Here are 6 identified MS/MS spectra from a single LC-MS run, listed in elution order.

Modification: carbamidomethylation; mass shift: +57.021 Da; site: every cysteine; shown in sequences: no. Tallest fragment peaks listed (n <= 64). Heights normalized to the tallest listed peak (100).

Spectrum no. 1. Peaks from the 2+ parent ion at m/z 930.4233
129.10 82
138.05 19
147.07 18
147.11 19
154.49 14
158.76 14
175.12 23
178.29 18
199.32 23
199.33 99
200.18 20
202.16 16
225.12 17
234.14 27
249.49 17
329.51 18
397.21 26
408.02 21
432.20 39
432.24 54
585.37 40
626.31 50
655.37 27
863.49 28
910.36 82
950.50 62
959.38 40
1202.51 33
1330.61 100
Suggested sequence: SGPGGHDSSGAPNIGTAYSK - strong
Mods: none | Elemental formula: C77H118N24O30 | Calculated mass: 1858.8446 Da | Bonds covered: 5 of 19 | Observed mass: 1858.832 Da | Stretches of unproven order: S1-A11, P12-I14, G15-A17
Annotation: y1-H2O at 129.10; b11 at 910.36; y9 at 950.50; y6 at 626.31; y2 at 234.14; y3 at 397.21; y1 at 147.11

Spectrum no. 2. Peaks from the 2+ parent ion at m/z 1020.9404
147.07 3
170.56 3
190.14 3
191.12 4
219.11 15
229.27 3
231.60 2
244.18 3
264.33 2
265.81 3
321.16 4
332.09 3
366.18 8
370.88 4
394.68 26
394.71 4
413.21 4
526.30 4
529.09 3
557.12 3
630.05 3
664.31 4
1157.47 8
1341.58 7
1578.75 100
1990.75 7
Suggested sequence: AFFASSATTGDDDNDIEHK - strong
Mods: none | Elemental formula: C86H125N23O35 | Calculated mass: 2039.8708 Da | Bonds covered: 5 of 18 | Observed mass: 2039.866 Da | Stretches of unproven order: A1-F2, A4-T9, G10-D15, E17-K19
Annotation: b2 at 219.11; y10 at 1157.47; b3 at 366.18; a2 at 191.12; y3 at 413.21; y4 at 526.30; b7-H2O at 664.31

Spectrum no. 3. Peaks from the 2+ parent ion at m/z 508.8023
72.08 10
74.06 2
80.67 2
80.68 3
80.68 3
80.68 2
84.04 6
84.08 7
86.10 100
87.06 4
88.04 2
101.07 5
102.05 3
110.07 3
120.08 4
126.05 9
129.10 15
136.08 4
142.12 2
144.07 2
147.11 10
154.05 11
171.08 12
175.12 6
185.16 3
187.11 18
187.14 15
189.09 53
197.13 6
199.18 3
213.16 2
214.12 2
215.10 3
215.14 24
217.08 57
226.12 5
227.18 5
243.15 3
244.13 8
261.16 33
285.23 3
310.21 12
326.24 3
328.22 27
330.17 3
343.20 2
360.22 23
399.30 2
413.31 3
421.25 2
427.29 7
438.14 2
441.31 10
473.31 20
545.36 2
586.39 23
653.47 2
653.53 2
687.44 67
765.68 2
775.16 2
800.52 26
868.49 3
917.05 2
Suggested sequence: SEITLLVNK - very strong
Mods: none | Elemental formula: C45H81N11O15 | Calculated mass: 1015.5914 Da | Bonds covered: 7 of 8 | Observed mass: 1015.590 Da | Stretches of unproven order: S1-E2
Annotation: immonium L/I at 86.10; y6 at 687.44; b2 at 217.08; a2 at 189.09; y2 at 261.16; ITL internal at 328.22; y7 at 800.52; IT internal at 215.14; y3 at 360.22; y5 at 586.39; y4 at 473.31; y1-H2O at 129.10; IT-CO internal at 187.14; ITL-H2O internal at 310.21; immonium V at 72.08; y1 at 147.11; ITLL internal at 441.31; y2-NH3 at 244.13; immonium K-NH3 at 84.08; TLLV internal at 427.29; IT-H2O internal at 197.13; immonium E-H2O at 84.04; LL internal at 227.18; immonium N at 87.06; LV-CO internal at 185.16; LL-CO internal at 199.18; b3 at 330.17; immonium E at 102.05; y2-H2O at 243.15; LLV internal at 326.24; immonium T at 74.06; VN internal at 214.12; LV internal at 213.16; y3-NH3 at 343.20

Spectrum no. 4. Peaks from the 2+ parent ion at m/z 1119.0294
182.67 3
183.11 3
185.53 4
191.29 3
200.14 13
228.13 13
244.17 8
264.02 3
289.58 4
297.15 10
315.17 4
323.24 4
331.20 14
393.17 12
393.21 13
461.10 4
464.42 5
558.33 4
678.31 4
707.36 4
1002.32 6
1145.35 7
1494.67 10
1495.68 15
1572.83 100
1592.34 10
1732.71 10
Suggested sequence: NISIDSLSTEDNNFENISPK - strong
Mods: none | Elemental formula: C94H149N25O38 | Calculated mass: 2236.0495 Da | Bonds covered: 6 of 19 | Observed mass: 2236.044 Da | Stretches of unproven order: N1-I2, I4-L7, S8-E15, N16-I17, P19-K20
Annotation: y13 M+1 at 1495.68; y3 at 331.20; b2 at 228.13; a2 at 200.14; y13 at 1494.67; b3-H2O at 297.15; y2 at 244.17; b3 at 315.17; y5 at 558.33

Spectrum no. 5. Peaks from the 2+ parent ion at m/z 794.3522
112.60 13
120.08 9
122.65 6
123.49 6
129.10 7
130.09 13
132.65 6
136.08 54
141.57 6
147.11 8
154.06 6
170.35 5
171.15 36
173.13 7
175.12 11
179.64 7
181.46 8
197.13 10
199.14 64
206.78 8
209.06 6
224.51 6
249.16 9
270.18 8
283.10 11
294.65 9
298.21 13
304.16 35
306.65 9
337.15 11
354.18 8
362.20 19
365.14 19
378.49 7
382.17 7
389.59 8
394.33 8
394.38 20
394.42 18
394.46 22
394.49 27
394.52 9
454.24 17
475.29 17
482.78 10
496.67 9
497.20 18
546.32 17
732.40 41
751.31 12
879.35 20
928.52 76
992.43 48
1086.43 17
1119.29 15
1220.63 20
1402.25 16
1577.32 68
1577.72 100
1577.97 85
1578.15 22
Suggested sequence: (pyro)-QNGVDVLEMEADER - strong
Mods: cyclisation to pyroglutamate on the N-terminus | Elemental formula: C64H102N18O27S | Calculated mass: 1586.6883 Da | Bonds covered: 7 of 13 | Observed mass: 1586.690 Da | Stretches of unproven order: Q1-G3, E8-D12
Annotation: y8 at 992.43; y2 at 304.16; y7 at 879.35; b4-NH3 at 365.14; b5 at 497.20; b3 at 283.10; y1 at 175.12; a4 at 354.18; b4 at 382.17; b2-NH3 at 209.06
Probably co-isolated: VVVAYEPVWAIGTGK (2+, m/z 794.94): y1 at 147.11; b2 at 199.14; b3 at 298.21; y4 at 362.20; y5 at 475.29; y6 at 546.32; y7 at 732.40; y9 at 928.52; y11 at 1220.63

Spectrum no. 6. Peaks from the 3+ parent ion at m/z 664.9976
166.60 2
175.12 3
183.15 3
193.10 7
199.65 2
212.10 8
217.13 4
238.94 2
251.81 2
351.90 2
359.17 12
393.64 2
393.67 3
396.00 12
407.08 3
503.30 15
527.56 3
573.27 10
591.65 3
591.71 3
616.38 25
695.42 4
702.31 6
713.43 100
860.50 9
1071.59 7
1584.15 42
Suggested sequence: GYPFNVDEPNFPLTNLR - strong
Mods: none | Elemental formula: C92H133N23O27 | Calculated mass: 1991.9741 Da | Bonds covered: 6 of 16 | Observed mass: 1991.971 Da | Stretches of unproven order: G1-E8, P9-N10, T14-L16
Annotation: y6 at 713.43; y5 at 616.38; y4 at 503.30; PFN internal at 359.17; PFNVD internal at 573.27; y7 at 860.50; PN internal at 212.10; a2 at 193.10; y9 at 1071.59; PFNVDE internal at 702.31; y6-H2O at 695.42; y1 at 175.12

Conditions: Species: Schistosoma mansoni. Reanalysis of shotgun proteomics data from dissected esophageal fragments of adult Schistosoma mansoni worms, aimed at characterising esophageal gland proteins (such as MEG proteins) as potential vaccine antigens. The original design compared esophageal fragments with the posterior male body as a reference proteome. Experimental condition: material: esophageal fragment of adult worm; time: adult, 45 days after mouse infection. The proteins had been digested by trypsin. Measured on Q Exactive HF.